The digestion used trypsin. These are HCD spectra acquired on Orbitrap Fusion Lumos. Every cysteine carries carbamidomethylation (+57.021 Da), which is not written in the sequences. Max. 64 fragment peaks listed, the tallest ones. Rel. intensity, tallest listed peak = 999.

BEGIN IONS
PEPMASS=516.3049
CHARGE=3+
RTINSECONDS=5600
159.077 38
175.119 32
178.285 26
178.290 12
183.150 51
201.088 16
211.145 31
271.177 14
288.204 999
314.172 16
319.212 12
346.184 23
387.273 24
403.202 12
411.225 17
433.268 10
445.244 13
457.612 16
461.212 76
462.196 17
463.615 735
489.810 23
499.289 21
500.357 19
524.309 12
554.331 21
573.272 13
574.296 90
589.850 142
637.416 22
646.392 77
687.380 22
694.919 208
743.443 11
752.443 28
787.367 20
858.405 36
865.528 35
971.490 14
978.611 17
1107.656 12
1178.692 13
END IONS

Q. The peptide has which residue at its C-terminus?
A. Arginine, written R.

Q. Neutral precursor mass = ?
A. 1545.893 Da = 3 × (m/z − 1.00728).

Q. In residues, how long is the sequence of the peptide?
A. A total of 14 residues.

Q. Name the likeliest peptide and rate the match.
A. SAPLAEIIDHIIVR
ID confidence: confident, 98%

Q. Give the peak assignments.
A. b2 = 159.077; y1 = 175.119; int LAE = 314.172; y5 2+ = 319.212; y3 = 387.273; int PLAE = 411.225; y7 2+ = 433.268; y12 3+ = 463.615; y8 2+ = 489.810; y4 = 500.357; int PLAEI = 524.309; y9 2+ = 554.331; y10 2+ = 589.850; y5 = 637.416; y11 2+ = 646.392; y12 2+ = 694.919; y6 = 752.443; y7 = 865.528; y8 = 978.611; y9 = 1107.656; y10 = 1178.692